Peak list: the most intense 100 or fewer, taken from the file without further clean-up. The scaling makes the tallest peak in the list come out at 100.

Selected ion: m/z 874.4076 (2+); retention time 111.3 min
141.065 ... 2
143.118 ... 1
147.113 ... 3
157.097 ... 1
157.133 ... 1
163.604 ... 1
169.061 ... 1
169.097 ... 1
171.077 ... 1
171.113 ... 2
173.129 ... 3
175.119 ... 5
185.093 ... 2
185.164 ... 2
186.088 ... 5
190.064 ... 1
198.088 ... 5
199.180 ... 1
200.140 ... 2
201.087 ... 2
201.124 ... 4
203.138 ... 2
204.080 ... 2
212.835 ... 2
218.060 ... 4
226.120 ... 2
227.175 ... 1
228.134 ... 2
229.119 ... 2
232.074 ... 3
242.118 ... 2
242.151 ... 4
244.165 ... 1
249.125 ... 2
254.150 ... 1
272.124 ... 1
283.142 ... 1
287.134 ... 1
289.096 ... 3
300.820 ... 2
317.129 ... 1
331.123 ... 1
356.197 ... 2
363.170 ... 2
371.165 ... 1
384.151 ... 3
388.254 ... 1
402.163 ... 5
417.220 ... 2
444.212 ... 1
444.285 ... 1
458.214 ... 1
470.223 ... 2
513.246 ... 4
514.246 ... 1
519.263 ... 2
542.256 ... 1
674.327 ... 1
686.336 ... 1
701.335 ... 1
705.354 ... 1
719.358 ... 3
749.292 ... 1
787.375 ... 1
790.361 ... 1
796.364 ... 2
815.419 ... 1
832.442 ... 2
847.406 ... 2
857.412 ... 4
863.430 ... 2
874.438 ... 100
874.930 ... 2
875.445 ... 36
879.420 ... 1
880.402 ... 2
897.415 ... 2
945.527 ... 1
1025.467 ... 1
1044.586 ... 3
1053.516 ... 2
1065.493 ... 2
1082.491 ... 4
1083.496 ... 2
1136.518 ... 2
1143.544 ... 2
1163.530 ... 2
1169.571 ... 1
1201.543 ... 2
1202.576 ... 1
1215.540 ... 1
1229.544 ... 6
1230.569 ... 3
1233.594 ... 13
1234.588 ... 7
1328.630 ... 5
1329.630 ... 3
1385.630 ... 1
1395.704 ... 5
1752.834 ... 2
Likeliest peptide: FLHDPDATQGFVGC[Carbamidomethyl]AL, probability 90%
Modified residues: carbamidomethylation on C14
Monoisotopic mass: 1746.8036 Da
Precursor error: -1.7 ppm
Matched intensity: 10%
Cleavages seen: 9 of 15
Organism: Rattus norvegicus
Specificity: one end was not made by the enzyme
Order taken from the database: F1-D4, P5-A7, A15-L16
Fragment annotation: 203.138 (y2) | 363.170 (y3) | 513.246 (b4) | 514.246 (b4 isotope) | 519.263 (y5) | 796.364 (b7) | 897.415 (b8) | 1025.467 (b9) | 1082.491 (b10) | 1083.496 (b10 isotope) | 1229.544 (b11) | 1328.630 (b12) | 1329.630 (b12 isotope) | 1385.630 (b13)

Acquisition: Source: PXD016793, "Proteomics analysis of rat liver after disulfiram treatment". The analysed material came from Rattus norvegicus. Digestion of the proteins employed trypsin. Instrument = Q Exactive; fragmentation = HCD.